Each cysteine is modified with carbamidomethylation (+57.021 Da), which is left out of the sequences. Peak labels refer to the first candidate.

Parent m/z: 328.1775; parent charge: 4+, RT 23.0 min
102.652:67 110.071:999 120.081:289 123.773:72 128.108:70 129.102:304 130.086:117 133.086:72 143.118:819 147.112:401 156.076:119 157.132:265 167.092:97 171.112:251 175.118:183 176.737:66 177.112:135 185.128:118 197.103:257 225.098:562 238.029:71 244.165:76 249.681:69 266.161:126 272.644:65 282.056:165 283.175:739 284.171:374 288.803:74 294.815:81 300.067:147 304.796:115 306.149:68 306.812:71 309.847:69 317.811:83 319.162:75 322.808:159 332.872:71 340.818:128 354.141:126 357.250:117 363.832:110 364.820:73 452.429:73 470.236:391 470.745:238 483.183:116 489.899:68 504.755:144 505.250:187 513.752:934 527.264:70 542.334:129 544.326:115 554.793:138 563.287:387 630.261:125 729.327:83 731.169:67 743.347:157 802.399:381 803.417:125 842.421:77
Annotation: y1 +K = 147.112, y2 +H = 284.171, y4 +FL = 544.326, y6 +EE = 802.399, y7^2+ +H = 470.236, y8^2+ +S = 513.752, y9^2+ +V = 563.287, b2 +LA = 185.128, y1-H2O = 129.102, y1-NH3 = 130.086, y2-H2O = 266.161, b9-H2O^2+ = 504.755, a2 = 157.132, internal-AV-CO = 143.118, internal-AV = 171.112, internal-SH-CO = 197.103, internal-SH = 225.098, internal-SHE = 354.141, internal-SHEE = 483.183, internal-EFLH = 527.264, imm H = 110.071, imm F = 120.081
Call: LAVSHEEFLHK
Chance of being right: 0.99
Modifications: none
Chemical formula: C60H92N16O17
Monoisotopic mass: 1308.6826 Da
Precursor error: -1.3 ppm
Cleavages seen: 7 of 10
Neutral mass: 1308.681 Da
Residues whose order the peaks leave open: L1-A2, F8-L9

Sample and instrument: This sample is of Homo sapiens origin. Protease: trypsin. The peptide ions were fragmented by HCD.